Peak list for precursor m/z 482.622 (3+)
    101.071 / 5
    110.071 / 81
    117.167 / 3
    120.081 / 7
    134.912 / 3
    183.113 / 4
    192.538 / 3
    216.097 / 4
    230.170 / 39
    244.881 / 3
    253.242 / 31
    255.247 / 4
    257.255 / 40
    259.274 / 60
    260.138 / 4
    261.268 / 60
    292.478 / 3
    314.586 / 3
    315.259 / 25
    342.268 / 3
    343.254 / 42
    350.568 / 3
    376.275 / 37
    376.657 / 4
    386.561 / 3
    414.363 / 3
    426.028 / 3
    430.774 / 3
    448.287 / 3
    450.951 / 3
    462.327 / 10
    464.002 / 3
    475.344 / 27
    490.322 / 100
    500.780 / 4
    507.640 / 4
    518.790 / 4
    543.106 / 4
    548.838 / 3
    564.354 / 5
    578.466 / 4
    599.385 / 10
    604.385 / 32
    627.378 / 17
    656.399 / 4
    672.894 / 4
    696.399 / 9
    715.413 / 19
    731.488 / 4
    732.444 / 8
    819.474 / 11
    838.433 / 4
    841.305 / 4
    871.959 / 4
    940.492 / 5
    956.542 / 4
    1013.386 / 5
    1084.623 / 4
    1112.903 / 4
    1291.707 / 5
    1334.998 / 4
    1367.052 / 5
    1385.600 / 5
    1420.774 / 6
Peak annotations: imm(Q) (101.071) | imm(H) (110.071) | imm(F) (120.081) | SQ internal (216.097) | whole tag (230.170) | a(1) (315.259) | b(1) (343.254) | y(1) (376.275) | a(2) (462.327) | y(2) (475.344) | b(2) (490.322) | a(3) (599.385) | y(3) (604.385) | b(3) (627.378) | b(4)-H2O (696.399) | y(4)-NH3 (715.413) | y(4) (732.444) | y(5) (819.474) | y(6) (956.542)
Peptide call: [+229.1629]-IFHSQEVK[+229.1629] (prob. 99%)
Elemental formula: C61[13C]8H110N14[15N]2O17; Matched intensity: 58%; Order not fixed by the main ion series: none

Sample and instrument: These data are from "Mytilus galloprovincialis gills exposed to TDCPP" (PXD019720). Biological source: Mytilus galloprovincialis. Experimental condition: run type: fraction series; material: gills; mixed conditions: control, solvent control (acetone) and TDCPP 10 µg/L at 7 and 28 days; extract: high pH reversed-phase peptide fraction; fraction: fraction 6. Digestion protease: trypsin. Measured on LTQ Orbitrap Elite.